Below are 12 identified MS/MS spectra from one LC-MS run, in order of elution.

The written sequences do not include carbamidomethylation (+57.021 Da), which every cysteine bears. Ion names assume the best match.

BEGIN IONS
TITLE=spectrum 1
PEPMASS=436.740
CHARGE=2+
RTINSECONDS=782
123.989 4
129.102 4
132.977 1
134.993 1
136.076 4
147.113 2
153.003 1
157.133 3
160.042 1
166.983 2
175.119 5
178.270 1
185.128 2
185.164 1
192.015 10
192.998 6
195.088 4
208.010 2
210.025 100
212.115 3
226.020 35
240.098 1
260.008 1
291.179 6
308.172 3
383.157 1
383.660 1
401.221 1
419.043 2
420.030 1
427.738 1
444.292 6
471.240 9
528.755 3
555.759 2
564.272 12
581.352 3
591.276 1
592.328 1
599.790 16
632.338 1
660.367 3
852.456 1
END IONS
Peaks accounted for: 136.08 (imm. Y), 175.12 (y1), 291.18 (y5 2+), 401.22 (y7 2+), 427.74 (parent-H2O 2+), 444.29 (y4), 581.35 (y5)
Assignment: AGYHGVLR
How sure: 90%
PTMs: none
Molecular formula: C39H61N13O10
From protein: Alpha-tocopherol transfer protein (Ttpa, Q8BWP5)
Organism: Mus musculus

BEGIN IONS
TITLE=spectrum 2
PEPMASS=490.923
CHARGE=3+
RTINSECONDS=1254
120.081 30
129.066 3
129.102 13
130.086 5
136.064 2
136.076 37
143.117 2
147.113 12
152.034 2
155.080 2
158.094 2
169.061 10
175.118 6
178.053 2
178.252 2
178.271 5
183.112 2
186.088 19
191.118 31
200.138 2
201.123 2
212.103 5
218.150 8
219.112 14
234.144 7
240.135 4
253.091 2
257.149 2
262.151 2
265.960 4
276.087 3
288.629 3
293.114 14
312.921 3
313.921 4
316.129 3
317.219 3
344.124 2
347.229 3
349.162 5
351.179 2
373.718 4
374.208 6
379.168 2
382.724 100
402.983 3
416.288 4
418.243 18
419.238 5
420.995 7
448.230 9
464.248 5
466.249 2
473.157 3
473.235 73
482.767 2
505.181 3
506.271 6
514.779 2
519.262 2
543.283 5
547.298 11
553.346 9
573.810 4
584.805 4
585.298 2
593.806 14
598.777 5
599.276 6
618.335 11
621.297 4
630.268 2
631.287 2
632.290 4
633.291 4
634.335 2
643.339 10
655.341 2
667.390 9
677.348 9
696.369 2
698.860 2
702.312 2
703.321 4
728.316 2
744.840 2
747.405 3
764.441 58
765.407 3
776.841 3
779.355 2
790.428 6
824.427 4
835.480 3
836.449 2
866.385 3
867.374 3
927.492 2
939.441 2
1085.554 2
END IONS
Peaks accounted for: 129.10 (y1-H2O), 130.09 (y1-NH3), 147.11 (y1), 158.09 (a2), 169.06 (b2-NH3), 186.09 (b2), 234.14 (y2), 347.23 (y3), 448.23 (b9 2+), 464.25 (y8 2+), 514.78 (y9 2+), 543.28 (y10 2+), 584.81 (y11-H2O 2+), 585.30 (y11-NH3 2+), 593.81 (y11 2+), 634.34 (y12-H2O 2+), 643.34 (y12 2+), 677.35 (y6), 698.86 (y13-NH3 2+), 790.43 (y7), 927.49 (y8), 1085.55 (y10)
Assignment: GQVTGTHLTNDISK
How sure: 99%
PTMs: none
Molecular formula: C61H103N19O23
From protein: Sterol-4-alpha-carboxylate 3-dehydrogenase, decarboxylating (Nsdhl, Q9R1J0)
Organism: Mus musculus

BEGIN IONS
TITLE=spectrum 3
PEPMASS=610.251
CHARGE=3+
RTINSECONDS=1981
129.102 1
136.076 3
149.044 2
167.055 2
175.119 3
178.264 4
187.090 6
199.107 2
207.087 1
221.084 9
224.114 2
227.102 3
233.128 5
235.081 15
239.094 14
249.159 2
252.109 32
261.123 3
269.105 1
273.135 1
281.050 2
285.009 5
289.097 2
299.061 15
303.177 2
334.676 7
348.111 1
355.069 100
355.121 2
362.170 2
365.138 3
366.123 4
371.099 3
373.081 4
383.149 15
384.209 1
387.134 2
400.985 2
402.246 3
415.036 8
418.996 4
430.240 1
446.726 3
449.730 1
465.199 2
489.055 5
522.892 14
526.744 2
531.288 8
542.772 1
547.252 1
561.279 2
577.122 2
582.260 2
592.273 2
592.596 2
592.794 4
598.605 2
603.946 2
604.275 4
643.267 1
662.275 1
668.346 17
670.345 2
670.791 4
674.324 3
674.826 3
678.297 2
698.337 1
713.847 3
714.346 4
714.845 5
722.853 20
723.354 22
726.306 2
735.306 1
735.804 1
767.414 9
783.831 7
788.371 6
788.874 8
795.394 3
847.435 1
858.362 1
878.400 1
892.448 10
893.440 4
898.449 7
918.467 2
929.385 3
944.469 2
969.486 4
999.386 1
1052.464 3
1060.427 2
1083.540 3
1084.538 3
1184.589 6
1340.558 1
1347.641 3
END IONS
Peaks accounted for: 175.12 (y1), 430.24 (y4), 446.73 (y8 2+), 522.89 (y13 3+), 526.74 (y9 2+), 561.28 (y5), 582.26 (y10-NH3 2+), 662.28 (y11-NH3 2+), 670.79 (y11 2+), 698.34 (y6), 726.31 (y12-H2O 2+), 735.31 (y12 2+), 735.80 (y12 2+ M+1), 783.83 (y13 2+), 795.39 (y7), 892.45 (y8), 1052.46 (y9), 1340.56 (y11)
Assignment: MMPECQCPPHMTGPR
How sure: 90%
PTMs: only the fixed ones
Molecular formula: C73H117N23O22S5
From protein: Prolow-density lipoprotein receptor-related protein 1 (Lrp1, Q91ZX7)
Organism: Mus musculus

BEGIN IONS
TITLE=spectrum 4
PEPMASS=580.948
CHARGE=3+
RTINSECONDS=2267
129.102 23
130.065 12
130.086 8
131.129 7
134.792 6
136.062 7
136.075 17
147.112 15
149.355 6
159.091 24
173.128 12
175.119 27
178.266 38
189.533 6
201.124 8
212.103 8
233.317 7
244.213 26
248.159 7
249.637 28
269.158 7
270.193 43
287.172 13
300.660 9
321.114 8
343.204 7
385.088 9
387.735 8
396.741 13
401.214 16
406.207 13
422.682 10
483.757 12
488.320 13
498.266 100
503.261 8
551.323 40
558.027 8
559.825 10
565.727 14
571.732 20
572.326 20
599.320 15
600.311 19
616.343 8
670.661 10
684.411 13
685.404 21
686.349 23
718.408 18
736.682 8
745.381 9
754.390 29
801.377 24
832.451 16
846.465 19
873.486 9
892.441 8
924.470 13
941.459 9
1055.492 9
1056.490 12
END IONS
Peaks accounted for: 136.08 (imm. Y), 159.09 (imm. W), 175.12 (y1), 212.10 (int GGP), 249.64 (y4 2+), 300.66 (b6 2+), 401.21 (y3), 406.21 (b4), 498.27 (y4), 503.26 (b5), 599.32 (y5), 600.31 (b6), 686.35 (y6), 754.39 (b8), 801.38 (y7), 1055.49 (b10)
Assignment: KYGGPPPGWDSTPPER
How sure: 99%
PTMs: none
Molecular formula: C79H113N21O24
From protein: APOBEC1 complementation factor (A1cf, Q5YD48)
Organism: Mus musculus

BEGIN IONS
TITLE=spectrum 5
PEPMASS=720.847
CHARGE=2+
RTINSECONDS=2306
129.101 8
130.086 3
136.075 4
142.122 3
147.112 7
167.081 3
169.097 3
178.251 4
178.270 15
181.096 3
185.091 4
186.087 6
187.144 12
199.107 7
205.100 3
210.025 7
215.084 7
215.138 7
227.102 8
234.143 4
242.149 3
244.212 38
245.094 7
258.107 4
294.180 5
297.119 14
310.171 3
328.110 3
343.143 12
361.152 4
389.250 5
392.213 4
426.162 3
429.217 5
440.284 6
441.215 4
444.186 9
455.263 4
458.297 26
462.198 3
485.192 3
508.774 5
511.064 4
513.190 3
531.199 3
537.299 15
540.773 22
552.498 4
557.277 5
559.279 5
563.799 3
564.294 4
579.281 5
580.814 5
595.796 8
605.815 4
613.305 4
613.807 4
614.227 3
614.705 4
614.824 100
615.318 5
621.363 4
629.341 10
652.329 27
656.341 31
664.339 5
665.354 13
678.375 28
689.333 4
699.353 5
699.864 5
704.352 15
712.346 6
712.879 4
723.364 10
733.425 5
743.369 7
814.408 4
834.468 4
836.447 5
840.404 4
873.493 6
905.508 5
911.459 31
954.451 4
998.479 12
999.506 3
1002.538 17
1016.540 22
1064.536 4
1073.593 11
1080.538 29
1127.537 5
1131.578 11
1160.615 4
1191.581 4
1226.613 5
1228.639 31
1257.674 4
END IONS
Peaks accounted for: 129.10 (y1-H2O), 130.09 (y1-NH3), 136.08 (imm. Y), 147.11 (y1), 205.10 (a2), 215.08 (b2-H2O), 234.14 (y2), 343.14 (b3-H2O), 361.15 (b3), 392.21 (y4), 508.77 (y10-CH4SO 2+), 540.77 (y10 2+), 595.80 (y11-H2O 2+), 652.33 (y6), 723.36 (y7), 836.45 (y8), 1016.54 (y10-CH4SO), 1080.54 (y10)
Assignment: MTQPM(ox)IAPYSASK
How sure: 99%
PTMs: oxidation on M5
Molecular formula: C62H101N15O20S2
From protein: 11-beta-hydroxysteroid dehydrogenase 1 (Hsd11b1, P50172)
Organism: Mus musculus

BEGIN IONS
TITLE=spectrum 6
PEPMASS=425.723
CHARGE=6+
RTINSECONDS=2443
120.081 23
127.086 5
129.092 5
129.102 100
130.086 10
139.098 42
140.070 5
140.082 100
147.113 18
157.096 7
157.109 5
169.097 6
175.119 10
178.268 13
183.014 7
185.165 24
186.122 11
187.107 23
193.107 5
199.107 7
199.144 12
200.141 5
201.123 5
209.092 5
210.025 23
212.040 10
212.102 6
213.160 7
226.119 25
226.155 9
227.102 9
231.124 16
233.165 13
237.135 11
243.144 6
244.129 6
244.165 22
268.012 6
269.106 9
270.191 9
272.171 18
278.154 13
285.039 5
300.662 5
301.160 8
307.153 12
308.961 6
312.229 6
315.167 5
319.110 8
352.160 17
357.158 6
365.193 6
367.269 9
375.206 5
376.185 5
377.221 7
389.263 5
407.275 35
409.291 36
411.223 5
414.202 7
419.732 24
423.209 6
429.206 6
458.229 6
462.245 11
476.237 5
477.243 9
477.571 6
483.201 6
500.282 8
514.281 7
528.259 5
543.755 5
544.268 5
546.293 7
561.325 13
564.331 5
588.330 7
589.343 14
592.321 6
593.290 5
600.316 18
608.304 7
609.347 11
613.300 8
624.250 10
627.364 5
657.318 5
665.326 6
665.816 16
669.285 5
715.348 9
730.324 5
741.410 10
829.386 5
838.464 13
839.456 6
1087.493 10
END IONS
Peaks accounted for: 129.10 (y1-H2O), 130.09 (y1-NH3), 147.11 (y1), 187.11 (a2), 278.15 (y2), 352.16 (b3), 377.22 (y3), 411.22 (y7-NH3 2+), 414.20 (b7-H2O 2+), 419.73 (y7 2+), 423.21 (b7 2+), 483.20 (b4), 514.28 (y4), 627.36 (y5), 741.41 (y6), 838.46 (y7)
Assignment: DVHMPKHPELADKNVPNLHVMK
How sure: 90%
PTMs: none
Molecular formula: C112H181N33O31S2

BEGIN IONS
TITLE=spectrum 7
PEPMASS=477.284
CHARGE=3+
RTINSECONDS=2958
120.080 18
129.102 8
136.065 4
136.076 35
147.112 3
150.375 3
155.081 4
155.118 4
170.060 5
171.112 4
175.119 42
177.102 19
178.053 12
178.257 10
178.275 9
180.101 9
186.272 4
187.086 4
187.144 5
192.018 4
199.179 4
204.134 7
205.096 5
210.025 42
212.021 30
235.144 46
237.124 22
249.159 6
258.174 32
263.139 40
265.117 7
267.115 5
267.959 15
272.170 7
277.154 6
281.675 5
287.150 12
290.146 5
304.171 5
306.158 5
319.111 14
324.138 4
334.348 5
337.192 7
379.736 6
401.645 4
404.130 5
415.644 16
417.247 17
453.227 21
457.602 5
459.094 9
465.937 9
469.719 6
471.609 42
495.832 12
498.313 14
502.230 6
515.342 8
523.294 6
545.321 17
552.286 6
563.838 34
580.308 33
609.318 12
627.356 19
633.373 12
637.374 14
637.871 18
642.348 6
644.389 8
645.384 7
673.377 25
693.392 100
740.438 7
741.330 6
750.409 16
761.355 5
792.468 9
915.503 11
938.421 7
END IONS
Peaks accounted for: 120.08 (imm. F), 175.12 (y1), 258.17 (y4 2+), 287.15 (b2-NH3), 337.19 (b5 2+), 471.61 (parent-NH3 3+), 498.31 (y4-NH3), 515.34 (y4), 545.32 (b4), 563.84 (y9 2+), 627.36 (y5-NH3), 633.37 (y10-NH3 2+), 644.39 (y5), 645.38 (a5), 673.38 (b5), 740.44 (y6-NH3), 915.50 (b7)
Assignment: FRLQQLEALRR
How sure: 99%
PTMs: none
Molecular formula: C63H108N22O16

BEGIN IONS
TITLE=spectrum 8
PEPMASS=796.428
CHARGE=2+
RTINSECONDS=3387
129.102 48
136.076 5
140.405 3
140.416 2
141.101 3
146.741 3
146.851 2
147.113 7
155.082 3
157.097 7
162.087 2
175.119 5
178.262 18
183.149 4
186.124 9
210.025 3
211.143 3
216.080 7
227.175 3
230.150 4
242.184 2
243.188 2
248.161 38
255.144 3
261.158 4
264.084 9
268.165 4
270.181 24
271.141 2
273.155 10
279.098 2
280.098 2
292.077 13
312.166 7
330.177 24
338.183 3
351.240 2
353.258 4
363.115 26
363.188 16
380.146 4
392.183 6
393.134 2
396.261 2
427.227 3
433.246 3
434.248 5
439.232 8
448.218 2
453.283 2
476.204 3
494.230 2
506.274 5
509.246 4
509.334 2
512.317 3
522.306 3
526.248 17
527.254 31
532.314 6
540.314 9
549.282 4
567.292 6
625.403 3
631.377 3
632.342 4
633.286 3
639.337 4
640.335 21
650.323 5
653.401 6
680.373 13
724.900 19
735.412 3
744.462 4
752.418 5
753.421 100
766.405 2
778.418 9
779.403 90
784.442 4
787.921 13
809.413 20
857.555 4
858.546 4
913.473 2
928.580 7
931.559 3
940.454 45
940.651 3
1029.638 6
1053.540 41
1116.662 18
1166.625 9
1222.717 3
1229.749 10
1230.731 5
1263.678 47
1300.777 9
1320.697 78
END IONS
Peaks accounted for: 129.10 (y1-H2O), 147.11 (y1), 264.08 (a2), 292.08 (b2), 363.12 (b3), 476.20 (b4), 532.31 (y5), 631.38 (y6), 744.46 (y7), 787.92 (parent-NH3 2+), 857.56 (y8), 928.58 (y9), 1029.64 (y10), 1116.66 (y11), 1229.75 (y12), 1300.78 (y13)
Assignment: CMALSTAILVGEAKK
How sure: 90%
PTMs: only the fixed ones
Molecular formula: C68H122N18O21S2
From protein: Methylmalonate-semialdehyde/malonate-semialdehyde dehydrogenase [acylating], mitochondrial (Aldh6a1, Q9EQ20)
Organism: Mus musculus
Probable second peptide in the scan: SGKGPILMELQTYR, charge 2, m/z 796.93; its peaks: 175.12 (y1), 273.16 (b3), 330.18 (b4), 338.18 (y2), 427.23 (b5), 439.23 (y3), 540.31 (b6), 567.29 (y4), 653.40 (b7), 680.37 (y5), 784.44 (b8), 809.41 (y6), 940.45 (y7), 1053.54 (y8), 1166.63 (y9), 1263.68 (y10), 1320.70 (y11)

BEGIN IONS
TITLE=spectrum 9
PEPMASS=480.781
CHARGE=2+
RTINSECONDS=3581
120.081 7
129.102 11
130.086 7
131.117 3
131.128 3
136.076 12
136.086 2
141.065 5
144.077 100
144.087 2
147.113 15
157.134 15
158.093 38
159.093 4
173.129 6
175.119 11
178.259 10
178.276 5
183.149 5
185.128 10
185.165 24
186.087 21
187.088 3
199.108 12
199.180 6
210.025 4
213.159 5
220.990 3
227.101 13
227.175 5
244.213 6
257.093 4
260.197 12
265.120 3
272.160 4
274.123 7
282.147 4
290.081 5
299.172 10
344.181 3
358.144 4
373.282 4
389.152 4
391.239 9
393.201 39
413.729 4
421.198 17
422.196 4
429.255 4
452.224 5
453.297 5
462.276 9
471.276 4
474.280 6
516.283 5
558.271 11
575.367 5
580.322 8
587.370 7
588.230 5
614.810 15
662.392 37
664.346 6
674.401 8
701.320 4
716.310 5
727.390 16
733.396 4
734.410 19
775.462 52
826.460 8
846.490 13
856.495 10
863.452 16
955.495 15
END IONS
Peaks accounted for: 129.10 (y1-H2O), 130.09 (y1-NH3), 147.11 (y1), 158.09 (a2), 186.09 (b2), 260.20 (y2), 272.16 (int ALS), 282.15 (b3-NH3), 299.17 (b3), 391.24 (y3), 429.26 (int LAML), 462.28 (y4), 662.39 (y6)
Assignment: NALSLAMLK
How sure: 99%
PTMs: none
Molecular formula: C42H77N11O12S
From protein: Enoyl-CoA hydratase domain-containing protein 3, mitochondrial (Echdc3, Q9D7J9)
Organism: Mus musculus

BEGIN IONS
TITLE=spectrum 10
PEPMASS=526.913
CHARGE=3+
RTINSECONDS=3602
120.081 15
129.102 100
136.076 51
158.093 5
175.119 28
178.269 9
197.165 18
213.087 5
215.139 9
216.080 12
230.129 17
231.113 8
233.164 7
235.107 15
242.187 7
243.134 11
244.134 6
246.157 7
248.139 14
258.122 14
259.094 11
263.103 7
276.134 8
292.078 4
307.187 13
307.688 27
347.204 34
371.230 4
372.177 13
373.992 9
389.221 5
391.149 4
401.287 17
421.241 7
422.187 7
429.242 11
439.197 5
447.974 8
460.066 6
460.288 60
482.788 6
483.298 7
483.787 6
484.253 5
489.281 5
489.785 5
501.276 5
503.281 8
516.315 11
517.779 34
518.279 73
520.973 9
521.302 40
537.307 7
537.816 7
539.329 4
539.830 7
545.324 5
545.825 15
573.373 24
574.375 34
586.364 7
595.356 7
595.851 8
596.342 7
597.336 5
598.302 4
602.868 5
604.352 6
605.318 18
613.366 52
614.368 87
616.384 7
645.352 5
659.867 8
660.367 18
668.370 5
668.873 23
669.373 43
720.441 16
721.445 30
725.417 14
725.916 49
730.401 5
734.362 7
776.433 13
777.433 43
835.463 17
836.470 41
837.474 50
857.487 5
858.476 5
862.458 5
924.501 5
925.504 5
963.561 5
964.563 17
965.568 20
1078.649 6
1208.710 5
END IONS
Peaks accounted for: 120.08 (imm. F), 136.08 (imm. Y), 158.09 (y1-NH3), 175.12 (y1), 292.08 (b2), 391.15 (b3), 605.32 (y4), 734.36 (y5), 862.46 (y6)
Assignment: CMVYYKEPFWR
How sure: 90%
PTMs: only the fixed ones
Molecular formula: C75H103N17O17S2
From protein: Amine oxidase [flavin-containing] B (Maob, Q8BW75)
Organism: Mus musculus
Probable second peptide in the scan: KIEEIKDFLLTAR, charge 3, m/z 525.97; its peaks: 242.19 (b2), 246.16 (y2), 347.20 (y3), 371.23 (b3), 460.29 (y4), 573.37 (y5), 720.44 (y6), 835.46 (y7), 963.56 (y8)

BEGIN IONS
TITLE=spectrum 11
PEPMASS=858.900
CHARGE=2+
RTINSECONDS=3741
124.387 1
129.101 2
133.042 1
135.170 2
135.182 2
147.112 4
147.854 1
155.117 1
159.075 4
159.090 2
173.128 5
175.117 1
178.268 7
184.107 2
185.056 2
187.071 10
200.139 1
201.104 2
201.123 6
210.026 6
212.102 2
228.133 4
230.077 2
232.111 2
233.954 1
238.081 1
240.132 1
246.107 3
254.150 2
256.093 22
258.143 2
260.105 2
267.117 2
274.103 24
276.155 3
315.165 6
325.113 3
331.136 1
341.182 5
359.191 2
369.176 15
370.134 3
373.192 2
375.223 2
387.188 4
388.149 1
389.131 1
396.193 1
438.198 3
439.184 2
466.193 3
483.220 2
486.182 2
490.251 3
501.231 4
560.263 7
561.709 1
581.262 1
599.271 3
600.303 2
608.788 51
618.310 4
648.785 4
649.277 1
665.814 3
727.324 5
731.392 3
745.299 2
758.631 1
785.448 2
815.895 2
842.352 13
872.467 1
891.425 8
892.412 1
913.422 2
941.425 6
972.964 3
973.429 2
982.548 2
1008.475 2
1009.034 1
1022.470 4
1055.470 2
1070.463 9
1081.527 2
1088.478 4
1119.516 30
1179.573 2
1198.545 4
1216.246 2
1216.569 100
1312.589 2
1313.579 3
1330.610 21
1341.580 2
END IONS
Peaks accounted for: 129.10 (y1-H2O), 133.04 (imm. C(cam)), 147.11 (y1), 159.08 (a2), 173.13 (int SI-CO), 184.11 (int NP-CO), 187.07 (b2), 200.14 (int IN-CO), 201.12 (int SI), 212.10 (int NP), 228.13 (int IN), 246.11 (a3), 256.09 (b3-H2O), 258.14 (y2-H2O), 274.10 (b3), 276.16 (y2), 315.17 (int SIN), 359.19 (a4), 369.18 (b4-H2O), 375.22 (y3), 387.19 (b4), 389.13 (int PMC), 483.22 (b5-H2O), 486.18 (int PPMC), 490.25 (y4), 501.23 (b5), 560.26 (y9 2+), 581.26 (b6-NH3), 599.27 (int PPMCL), 600.30 (y5-H2O), 608.79 (y10 2+), 618.31 (y5), 665.81 (y11 2+), 727.32 (int PPMCLQ), 731.39 (y6), 745.30 (int PMCLQD), 891.43 (y7), 1022.47 (y8), 1119.52 (y9), 1216.57 (y10), 1312.59 (y11-H2O), 1313.58 (y11-NH3), 1330.61 (y11)
Assignment: DASINPPMCLQDVEK
How sure: 99%
PTMs: only the fixed ones
Molecular formula: C71H117N19O26S2
From protein: Carboxylesterase 3B (Ces3b, Q8VCU1)
Organism: Mus musculus

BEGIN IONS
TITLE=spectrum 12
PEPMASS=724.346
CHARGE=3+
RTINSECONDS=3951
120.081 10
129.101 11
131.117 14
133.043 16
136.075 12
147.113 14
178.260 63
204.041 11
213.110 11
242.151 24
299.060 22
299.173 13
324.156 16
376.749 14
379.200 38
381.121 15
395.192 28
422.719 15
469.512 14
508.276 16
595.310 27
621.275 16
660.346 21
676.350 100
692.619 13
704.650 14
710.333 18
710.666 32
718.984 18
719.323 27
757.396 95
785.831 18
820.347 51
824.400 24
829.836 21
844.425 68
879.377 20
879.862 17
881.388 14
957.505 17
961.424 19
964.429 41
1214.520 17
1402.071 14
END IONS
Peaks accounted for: 133.04 (imm. C(cam)), 136.08 (imm. Y), 324.16 (int PPE), 379.20 (y7 2+), 381.12 (b3), 395.19 (int PPEA), 422.72 (y8 2+), 508.28 (int PPEAI), 595.31 (int PPEAIS), 660.35 (y6), 676.35 (y13 2+), 757.40 (y7), 820.35 (b7), 844.43 (y8), 957.51 (y9), 1214.52 (b11)
Assignment: YGCPWGVPPEAISPGNVQSR
How sure: 90%
PTMs: only the fixed ones
Molecular formula: C96H143N27O29S
From protein: Alpha-mannosidase 2 (Man2a1, P27046)
Organism: Mus musculus

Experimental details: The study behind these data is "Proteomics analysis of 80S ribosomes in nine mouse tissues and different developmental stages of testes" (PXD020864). Sample source (organism): Mus musculus. Sample details: material: liver; time: adult; extract: 80S ribosome (monosome) proteins. For digestion, trypsin was used. Tandem mass spectra were obtained on Orbitrap Fusion Lumos by means of HCD fragmentation.